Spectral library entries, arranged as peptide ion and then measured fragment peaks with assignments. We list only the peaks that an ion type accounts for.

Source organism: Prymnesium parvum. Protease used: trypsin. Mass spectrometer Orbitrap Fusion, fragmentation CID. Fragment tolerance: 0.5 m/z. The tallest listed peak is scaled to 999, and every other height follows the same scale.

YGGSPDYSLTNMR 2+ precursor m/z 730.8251
m/z = 347.10, intensity = 157, id = b4-H2O;
m/z = 365.18, intensity = 219, id = b4;
m/z = 521.23, intensity = 256, id = y4;
m/z = 548.77, intensity = 158, id = y9^2;
m/z = 577.20, intensity = 90, id = b6;
m/z = 634.42, intensity = 97, id = y5;
m/z = 649.31, intensity = 109, id = y12^2;
m/z = 721.72, intensity = 999, id = parent-H2O^2;
m/z = 884.38, intensity = 125, id = y7;
m/z = 1096.60, intensity = 935, id = y9;
m/z = 1097.57, intensity = 355, id = y9 iso1
Conf.: 0.99